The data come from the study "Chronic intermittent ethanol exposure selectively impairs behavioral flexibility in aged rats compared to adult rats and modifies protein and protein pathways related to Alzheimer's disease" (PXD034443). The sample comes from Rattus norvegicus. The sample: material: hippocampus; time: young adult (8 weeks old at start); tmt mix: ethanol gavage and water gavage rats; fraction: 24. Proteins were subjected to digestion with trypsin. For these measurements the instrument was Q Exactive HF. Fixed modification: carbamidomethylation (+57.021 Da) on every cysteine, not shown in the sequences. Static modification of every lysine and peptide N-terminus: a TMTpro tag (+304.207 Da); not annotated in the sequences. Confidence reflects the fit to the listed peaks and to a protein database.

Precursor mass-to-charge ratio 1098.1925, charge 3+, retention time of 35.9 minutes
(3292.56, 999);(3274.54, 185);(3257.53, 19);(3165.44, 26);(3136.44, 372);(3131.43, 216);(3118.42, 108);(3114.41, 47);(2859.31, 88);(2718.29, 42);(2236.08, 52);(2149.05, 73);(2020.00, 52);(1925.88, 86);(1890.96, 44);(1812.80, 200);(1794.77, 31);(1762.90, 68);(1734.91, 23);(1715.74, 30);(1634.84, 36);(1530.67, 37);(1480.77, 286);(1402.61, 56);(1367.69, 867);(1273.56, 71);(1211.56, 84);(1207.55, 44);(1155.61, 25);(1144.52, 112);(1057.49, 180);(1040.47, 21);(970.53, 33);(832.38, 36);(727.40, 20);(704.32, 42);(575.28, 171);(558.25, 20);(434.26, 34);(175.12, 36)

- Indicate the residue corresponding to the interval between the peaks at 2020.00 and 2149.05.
  Measured gap 129.05 versus residue mass 129.04: a match to glutamate (E).

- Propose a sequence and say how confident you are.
  #1 EGPRPEQGPDIPGQQEESPQQEPSSER - confident

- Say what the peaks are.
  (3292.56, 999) precursor;(3274.54, 185) unassigned;(3257.53, 19) unassigned;(3165.44, 26) unassigned;(3136.44, 372) unassigned;(3131.43, 216) unassigned;(3118.42, 108) unassigned;(3114.41, 47) unassigned;(2859.31, 88) y26;(2718.29, 42) b22;(2236.08, 52) b18;(2149.05, 73) b17;(2020.00, 52) b16;(1925.88, 86) y17;(1890.96, 44) b15;(1812.80, 200) y16;(1794.77, 31) y16-H2O;(1762.90, 68) b14;(1734.91, 23) a14;(1715.74, 30) y15;(1634.84, 36) b13;(1530.67, 37) y13;(1480.77, 286) b11;(1402.61, 56) y12;(1367.69, 867) b10;(1273.56, 71) y11;(1211.56, 84) unassigned;(1207.55, 44) unassigned;(1155.61, 25) b8;(1144.52, 112) y10;(1057.49, 180) y9;(1040.47, 21) y9-NH3;(970.53, 33) b6;(832.38, 36) y7;(727.40, 20) b4-NH3;(704.32, 42) y6;(575.28, 171) y5;(558.25, 20) y5-NH3;(434.26, 34) b1;(175.12, 36) y1

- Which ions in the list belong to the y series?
  y1, y5, y6, y7, y9, y10, y11, y12, y13, y15, y16, y17 and y26.

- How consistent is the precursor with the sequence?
  The error is -0.2 ppm, given a calculated m/z of 1098.1928.

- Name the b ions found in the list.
  b1, b6, b8, b10, b11, b13, b14, b15, b16, b17, b18 and b22.